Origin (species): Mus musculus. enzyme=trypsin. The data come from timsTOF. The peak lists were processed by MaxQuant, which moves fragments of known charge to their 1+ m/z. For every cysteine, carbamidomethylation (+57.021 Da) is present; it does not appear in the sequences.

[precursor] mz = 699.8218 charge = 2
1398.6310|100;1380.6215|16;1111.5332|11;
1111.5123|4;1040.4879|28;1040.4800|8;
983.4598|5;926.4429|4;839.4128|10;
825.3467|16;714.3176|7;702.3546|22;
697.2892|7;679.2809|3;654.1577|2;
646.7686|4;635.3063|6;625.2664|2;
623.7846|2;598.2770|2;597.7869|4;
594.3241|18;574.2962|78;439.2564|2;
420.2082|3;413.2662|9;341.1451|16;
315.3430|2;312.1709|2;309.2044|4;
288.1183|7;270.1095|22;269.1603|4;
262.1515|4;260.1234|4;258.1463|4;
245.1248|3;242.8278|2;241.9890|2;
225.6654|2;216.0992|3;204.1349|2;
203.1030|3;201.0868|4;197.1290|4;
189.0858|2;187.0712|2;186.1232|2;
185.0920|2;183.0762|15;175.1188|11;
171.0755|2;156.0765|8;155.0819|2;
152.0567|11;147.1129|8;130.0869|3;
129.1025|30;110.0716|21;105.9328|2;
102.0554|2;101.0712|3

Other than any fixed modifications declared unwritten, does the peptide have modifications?
Yes. To be listed: acetylation on the N-terminus.

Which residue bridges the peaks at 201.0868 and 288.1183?
Spacing 87.0315 -> serine (S), residue mass 87.0320.

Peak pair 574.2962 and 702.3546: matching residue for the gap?
A residue mass of 128.0586, that of glutamine (Q), matches the observed gap of 128.0584.

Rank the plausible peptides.
[+42.0106]-SASAGGSHQPSQSR - secure

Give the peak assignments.
y1 175.12; y2 262.15; y5 574.30; y6 702.35; y7 839.41; y7^2+ 420.21; y8 926.44; y9 983.46; y10 1040.49; y11 1111.53; y13^2+ 635.31; b2 201.09; b3 288.12; b8 697.29; b9 825.35; y2-NH3 245.12; b2-H2O 183.08; b3-H2O 270.11; b4-H2O 341.15; b8-H2O 679.28; a1 102.06; a3 260.12; precursor 1398.63; internal PS 185.09; internal SQ 216.10; imm. Q 101.07; imm. H 110.07

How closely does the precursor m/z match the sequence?
The mass error is +0.5 ppm, as the calculated m/z is 699.8215.

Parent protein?
Eukaryotic translation initiation factor 4E-binding protein 2 (Eif4ebp2, P70445), residues 2 to 15.

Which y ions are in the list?
y1, y2, y5, y6, y7, y8, y9, y10, y11 and y13.